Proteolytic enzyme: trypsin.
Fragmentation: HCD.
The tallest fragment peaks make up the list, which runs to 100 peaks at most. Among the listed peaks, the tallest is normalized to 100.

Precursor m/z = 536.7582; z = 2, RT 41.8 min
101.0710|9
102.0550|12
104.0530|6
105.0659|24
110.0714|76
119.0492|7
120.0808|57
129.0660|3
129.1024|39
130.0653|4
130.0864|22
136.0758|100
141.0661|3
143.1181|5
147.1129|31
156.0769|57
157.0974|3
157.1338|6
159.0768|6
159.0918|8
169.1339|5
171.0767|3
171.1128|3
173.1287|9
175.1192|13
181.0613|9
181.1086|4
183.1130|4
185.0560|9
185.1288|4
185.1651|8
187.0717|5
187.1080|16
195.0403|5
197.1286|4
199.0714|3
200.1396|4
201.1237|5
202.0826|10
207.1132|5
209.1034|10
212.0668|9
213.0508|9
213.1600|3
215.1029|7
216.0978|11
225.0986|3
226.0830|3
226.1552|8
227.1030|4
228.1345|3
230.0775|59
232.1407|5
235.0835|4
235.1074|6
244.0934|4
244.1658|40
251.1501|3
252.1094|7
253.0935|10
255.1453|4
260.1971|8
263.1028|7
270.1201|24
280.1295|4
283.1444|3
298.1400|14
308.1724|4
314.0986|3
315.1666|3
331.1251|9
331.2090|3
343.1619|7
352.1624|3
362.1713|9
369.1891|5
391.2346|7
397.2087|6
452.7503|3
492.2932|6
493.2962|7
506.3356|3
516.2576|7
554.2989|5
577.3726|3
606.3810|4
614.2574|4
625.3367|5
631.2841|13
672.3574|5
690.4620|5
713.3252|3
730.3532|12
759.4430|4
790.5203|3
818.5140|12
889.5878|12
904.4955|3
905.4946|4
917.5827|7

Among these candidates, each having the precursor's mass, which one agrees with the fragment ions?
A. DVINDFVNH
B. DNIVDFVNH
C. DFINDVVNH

Candidate B.

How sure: 0.99
Fragment annotation: immonium H 110.0714, immonium F 120.0808, y1 156.0769, a2 202.0826, b2-18 212.0668, b2-17 213.0508, b2 230.0775, y2-18 252.1094, y2-17 253.0935, y2 270.1201, a3 315.1666, b3 343.1619, y3-17 352.1624, int VDF 362.1713, y3 369.1891, y4 516.2576, y5-17 614.2574, y5 631.2841, y6-17 713.3252, y6 730.3532